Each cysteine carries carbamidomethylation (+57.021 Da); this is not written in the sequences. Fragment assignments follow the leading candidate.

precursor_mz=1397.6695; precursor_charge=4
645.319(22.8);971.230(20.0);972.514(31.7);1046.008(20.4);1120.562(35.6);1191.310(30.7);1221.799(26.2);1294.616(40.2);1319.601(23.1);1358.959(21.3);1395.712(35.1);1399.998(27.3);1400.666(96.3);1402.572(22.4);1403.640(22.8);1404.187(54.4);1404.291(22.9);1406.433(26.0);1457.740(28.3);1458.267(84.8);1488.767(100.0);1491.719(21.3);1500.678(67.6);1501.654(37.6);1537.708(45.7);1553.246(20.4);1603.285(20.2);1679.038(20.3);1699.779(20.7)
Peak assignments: none
Plausible peptides: unassigned
Precursor neutral mass: 5586.649 Da

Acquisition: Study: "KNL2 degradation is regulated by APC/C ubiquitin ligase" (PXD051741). This one is from Arabidopsis thaliana. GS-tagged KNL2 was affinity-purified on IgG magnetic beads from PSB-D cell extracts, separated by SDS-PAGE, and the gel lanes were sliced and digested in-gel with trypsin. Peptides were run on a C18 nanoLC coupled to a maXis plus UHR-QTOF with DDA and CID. Sample conditions: extract: IgG bead affinity purification, in-gel tryptic digest. Peptides were generated by digestion with trypsin. Run on maXis.